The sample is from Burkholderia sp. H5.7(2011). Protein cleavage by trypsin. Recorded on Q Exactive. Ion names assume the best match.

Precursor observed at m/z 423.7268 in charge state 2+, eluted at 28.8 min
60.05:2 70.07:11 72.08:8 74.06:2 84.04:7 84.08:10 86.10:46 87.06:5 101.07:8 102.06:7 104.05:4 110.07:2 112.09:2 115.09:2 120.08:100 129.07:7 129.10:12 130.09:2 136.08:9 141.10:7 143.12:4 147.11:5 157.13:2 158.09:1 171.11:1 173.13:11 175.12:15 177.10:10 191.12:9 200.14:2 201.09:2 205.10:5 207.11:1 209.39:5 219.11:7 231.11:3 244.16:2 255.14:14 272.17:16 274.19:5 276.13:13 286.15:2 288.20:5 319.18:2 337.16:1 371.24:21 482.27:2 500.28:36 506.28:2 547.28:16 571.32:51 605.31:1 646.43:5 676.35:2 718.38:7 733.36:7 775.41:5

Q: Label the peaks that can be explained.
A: {"70.07": "imm. P", "72.08": "imm. V", "84.04": "imm. E-18", "101.07": "a2", "102.06": "imm. E", "112.09": "imm. R-17", "120.08": "imm. F", "129.07": "b2", "158.09": "y1-17", "175.12": "y1", "177.10": "GF-28 internal", "191.12": "FA-28 internal", "201.09": "AE internal", "205.10": "GF internal", "219.11": "FA internal", "255.14": "y2-17", "272.17": "y2", "276.13": "b3", "371.24": "y3", "482.27": "y4-18", "500.28": "y4", "571.32": "y5", "718.38": "y6", "775.41": "y7"}

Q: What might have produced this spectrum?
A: AGFAEVPR (very strong)